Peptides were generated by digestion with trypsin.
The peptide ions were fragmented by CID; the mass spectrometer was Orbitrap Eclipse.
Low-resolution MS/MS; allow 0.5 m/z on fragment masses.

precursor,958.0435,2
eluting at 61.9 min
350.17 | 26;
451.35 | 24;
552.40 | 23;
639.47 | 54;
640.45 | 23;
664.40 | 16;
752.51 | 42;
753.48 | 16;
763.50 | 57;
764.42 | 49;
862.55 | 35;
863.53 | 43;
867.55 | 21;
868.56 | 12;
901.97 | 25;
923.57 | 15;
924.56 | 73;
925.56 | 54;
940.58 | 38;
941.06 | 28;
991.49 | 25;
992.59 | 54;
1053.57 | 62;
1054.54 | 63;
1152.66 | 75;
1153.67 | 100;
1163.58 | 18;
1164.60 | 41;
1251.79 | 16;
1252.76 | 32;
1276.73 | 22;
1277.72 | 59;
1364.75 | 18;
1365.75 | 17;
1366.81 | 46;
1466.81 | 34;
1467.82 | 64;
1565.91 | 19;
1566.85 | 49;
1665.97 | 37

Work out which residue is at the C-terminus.
It is lysine (K).

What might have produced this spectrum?
1. IHVVTNVVEGDISTK(tmtpro): 99%

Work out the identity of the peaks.
- 350.17: b3
- 451.35: y1
- 552.40: y2
- 639.47: y3
- 640.45: y3 M+1
- 664.40: b6
- 752.51: y4
- 753.48: y4 M+1
- 763.50: b7
- 862.55: b8
- 867.55: y5
- 868.56: y5 M+1
- 901.97: y14^2
- 924.56: y6
- 925.56: y6 M+1
- 991.49: b9
- 1053.57: y7
- 1152.66: y8
- 1163.58: b11
- 1251.79: y9
- 1276.73: b12
- 1365.75: y10
- 1466.81: y11
- 1565.91: y12

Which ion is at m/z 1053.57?
m/z 1053.57 is labelled y7, which refers to the last 7 residues (EGDISTK), charge 1+.